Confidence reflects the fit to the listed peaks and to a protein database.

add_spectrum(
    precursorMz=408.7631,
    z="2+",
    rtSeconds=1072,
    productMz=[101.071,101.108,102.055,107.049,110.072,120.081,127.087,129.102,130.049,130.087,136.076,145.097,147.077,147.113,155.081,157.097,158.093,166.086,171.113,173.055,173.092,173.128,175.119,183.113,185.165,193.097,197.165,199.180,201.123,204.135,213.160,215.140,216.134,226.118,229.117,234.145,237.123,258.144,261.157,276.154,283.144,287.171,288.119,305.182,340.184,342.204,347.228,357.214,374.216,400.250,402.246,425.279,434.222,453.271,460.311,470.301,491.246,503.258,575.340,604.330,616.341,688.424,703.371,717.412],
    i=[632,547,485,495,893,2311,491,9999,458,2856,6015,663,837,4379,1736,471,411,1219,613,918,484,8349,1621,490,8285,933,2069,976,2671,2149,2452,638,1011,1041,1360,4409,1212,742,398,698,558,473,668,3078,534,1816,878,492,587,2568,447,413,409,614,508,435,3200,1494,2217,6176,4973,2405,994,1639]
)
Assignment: KIDLISK [90%]
Modified residues: none | Calculated monoisotopic mass: 815.5117 Da | Neutral mass: 815.512 Da | Residues whose order the peaks leave open: none
Ions assigned: 101.108 a1 | 129.102 y1-H2O | 130.087 y1-NH3 | 147.113 y1 | 216.134 y2-H2O | 234.145 y2 | 340.184 b3-NH3 | 342.204 internal IDL | 347.228 y3 | 357.214 b3 | 400.250 precursor-NH3(2+) | 453.271 b4-NH3 | 460.311 y4 | 470.301 b4 | 575.340 y5 | 688.424 y6

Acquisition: Biological source: Homo sapiens. The sample: strain: HCT116 (prey membrane proteins); material: streptavidin pull-down eluate; genotype: wild type F. nucleatum bait; treatment: bait: biotinylated F. nucleatum membrane proteins. Enzyme used for proteolysis: trypsin. Peptides were fragmented with HCD and the spectra were recorded on Q Exactive HF.